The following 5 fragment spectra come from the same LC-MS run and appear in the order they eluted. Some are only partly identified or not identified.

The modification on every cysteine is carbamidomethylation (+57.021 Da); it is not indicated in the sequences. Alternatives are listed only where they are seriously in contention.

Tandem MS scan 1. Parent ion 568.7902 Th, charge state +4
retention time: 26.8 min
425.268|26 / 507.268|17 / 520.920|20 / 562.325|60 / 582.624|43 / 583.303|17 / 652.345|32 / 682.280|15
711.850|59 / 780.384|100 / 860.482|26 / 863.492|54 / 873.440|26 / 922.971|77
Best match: AGADIVSVHCE[Methyl]QQSTIHLHR [35%]
Annotation: y3 = 425.268, y4 = 562.325, y14 3+ = 582.624, y11 2+ = 711.850, y12 2+ = 780.384, y7 = 863.492, y14 2+ = 873.440, y15 2+ = 922.971

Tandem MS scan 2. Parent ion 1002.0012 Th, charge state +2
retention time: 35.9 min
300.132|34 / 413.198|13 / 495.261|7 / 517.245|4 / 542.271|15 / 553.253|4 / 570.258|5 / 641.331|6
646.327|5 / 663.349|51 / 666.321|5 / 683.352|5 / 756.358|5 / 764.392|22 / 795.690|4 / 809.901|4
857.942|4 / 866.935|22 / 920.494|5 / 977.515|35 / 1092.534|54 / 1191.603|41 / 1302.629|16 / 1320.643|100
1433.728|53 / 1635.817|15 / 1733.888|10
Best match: GVNPW[Oxidation]IEVDGGVTPANAYK [70%]
Annotation: y4 = 495.261, internal PANAY = 517.245, a5 = 542.271, b5 = 570.258, internal PW[Oxidation]IEV = 641.331, y6-NH3 = 646.327, y6 = 663.349, b6-NH3 = 666.321, b6 = 683.352, internal PW[Oxidation]IEVD = 756.358, y7 = 764.392, y15-NH3 2+ = 809.901, y16-H2O 2+ = 857.942, y16 2+ = 866.935, y9 = 920.494, y10 = 977.515, y11 = 1092.534, y12 = 1191.603, y13-H2O = 1302.629, y13 = 1320.643, y14 = 1433.728, y15 = 1635.817

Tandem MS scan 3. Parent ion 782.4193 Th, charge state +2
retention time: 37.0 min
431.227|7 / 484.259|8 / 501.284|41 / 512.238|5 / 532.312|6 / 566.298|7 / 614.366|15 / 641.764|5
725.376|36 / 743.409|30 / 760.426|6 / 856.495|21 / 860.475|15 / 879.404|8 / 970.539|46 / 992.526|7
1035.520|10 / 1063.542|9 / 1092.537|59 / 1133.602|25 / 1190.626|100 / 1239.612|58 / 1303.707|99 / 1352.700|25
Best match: PYLGYNLEIPTQR [99%]
Precursor error: +9.4 ppm
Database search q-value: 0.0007
Annotation: b4 = 431.227, y4-NH3 = 484.259, y4 = 501.284, y5 = 614.366, y12-NH3 2+ = 725.376, y6 = 743.409, y7 = 856.495, y8 = 970.539, b9 = 1063.542, y9 = 1133.602, y10 = 1190.626, y11 = 1303.707

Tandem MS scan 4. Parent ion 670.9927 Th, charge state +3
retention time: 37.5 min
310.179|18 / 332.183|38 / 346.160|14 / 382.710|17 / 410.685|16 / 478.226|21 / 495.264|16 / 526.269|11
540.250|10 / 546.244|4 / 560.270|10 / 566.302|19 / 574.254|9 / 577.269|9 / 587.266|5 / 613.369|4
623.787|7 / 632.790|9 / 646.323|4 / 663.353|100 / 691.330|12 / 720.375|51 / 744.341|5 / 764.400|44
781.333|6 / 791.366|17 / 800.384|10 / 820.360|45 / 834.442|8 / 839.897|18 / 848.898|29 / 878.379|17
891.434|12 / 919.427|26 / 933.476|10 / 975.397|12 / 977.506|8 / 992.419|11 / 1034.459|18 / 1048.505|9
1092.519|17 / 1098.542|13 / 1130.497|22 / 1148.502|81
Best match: GVNPWIEVDGGVTPANAYK and an aluminium ion in place of three protons (+23.958 Da), position not fixed by the fragments [90%]
Annotation: y2 = 310.179, y6 2+ = 332.183, y7 2+ = 382.710, y4-NH3 = 478.226, y4 = 495.264, y5 = 566.302, y6-NH3 = 646.323, y6 = 663.353, y7 = 764.400, b7 = 820.360, a8 = 891.434, b8 = 919.427, y10 = 977.506, b9 = 1034.459, y11 = 1092.519, b11-H2O = 1130.497, b11 = 1148.502

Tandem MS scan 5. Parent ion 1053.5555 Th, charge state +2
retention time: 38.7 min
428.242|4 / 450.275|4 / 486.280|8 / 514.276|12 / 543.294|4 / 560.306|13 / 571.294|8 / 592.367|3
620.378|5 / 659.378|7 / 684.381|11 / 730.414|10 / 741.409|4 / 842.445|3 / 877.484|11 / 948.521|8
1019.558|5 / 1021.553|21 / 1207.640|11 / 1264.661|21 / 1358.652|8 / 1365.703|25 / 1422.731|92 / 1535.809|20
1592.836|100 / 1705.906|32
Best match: P[Oxidation]GMVLGLGTGSTAAFAVDQIGK [70%] or PGM[Oxidation]VLGLGTGSTAAFAVDQIGK [30%]
Too few site-determining ions to place the modification firmly.
Annotation, assuming the first: a5 = 486.280, b5 = 514.276, y5 = 560.306, b6 = 571.294, y6 = 659.378, b7 = 684.381, y7 = 730.414, b8 = 741.409, b9 = 842.445, y8 = 877.484, y9 = 948.521, y10 = 1019.558, y12 = 1207.640, y13 = 1264.661, y14 = 1365.703, y15 = 1422.731, y16 = 1535.809, y17 = 1592.836, y18 = 1705.906

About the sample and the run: Taxonomy: Arabidopsis thaliana. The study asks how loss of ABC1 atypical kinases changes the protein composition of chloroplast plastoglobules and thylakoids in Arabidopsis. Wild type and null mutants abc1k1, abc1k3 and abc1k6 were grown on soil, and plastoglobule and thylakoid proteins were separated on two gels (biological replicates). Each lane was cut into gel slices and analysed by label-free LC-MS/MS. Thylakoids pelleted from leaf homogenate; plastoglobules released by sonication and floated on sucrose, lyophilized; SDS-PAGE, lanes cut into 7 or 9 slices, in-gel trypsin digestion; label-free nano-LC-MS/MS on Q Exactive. Conditions of this sample: strain: Col-0; time: 2.5 weeks growth; medium: soil, 16 hour photoperiod. The digestion used trypsin. Analysis was carried out on Q Exactive.